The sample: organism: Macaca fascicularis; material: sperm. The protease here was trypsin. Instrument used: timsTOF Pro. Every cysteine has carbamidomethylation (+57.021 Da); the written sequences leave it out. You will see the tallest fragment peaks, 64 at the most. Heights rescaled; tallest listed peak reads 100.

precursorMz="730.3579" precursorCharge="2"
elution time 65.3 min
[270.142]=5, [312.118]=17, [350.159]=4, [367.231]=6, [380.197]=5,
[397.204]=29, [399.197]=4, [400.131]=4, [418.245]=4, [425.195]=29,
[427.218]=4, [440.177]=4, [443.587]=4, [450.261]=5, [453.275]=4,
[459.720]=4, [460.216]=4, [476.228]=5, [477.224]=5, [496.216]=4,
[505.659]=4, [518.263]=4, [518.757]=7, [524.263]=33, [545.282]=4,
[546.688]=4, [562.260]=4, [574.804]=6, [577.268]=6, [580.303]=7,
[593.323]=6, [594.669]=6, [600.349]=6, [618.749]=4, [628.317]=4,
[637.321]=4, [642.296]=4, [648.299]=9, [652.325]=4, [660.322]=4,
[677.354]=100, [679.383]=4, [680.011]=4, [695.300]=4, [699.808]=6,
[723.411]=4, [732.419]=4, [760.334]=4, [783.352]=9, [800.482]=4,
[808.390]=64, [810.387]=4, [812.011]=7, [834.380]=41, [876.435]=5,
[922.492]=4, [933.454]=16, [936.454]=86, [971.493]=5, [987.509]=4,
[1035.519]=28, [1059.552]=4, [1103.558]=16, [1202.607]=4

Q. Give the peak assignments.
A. 312.118 = b3; 397.204 = a4; 425.195 = b4; 459.720 = y7-H2O(2+); 460.216 = y7-NH3(2+); 518.263 = y8(2+); 524.263 = b5; 574.804 = y9(2+); 580.303 = y4; 652.325 = b6; 660.322 = y5-NH3; 677.354 = y5; 783.352 = b7; 808.390 = y6; 936.454 = y7; 1035.519 = y8; 1202.607 = y10-NH3

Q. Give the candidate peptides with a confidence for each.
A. (-17.03)-QEALVQMPYLER [very high]

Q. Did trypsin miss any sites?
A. Count: 0.

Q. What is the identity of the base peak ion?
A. Peak m/z 677.354 -> y5: the last 5 residues (PYLER), charge 1+.

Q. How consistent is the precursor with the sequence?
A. The calculated m/z is 730.3661, so the error is -11.3 ppm.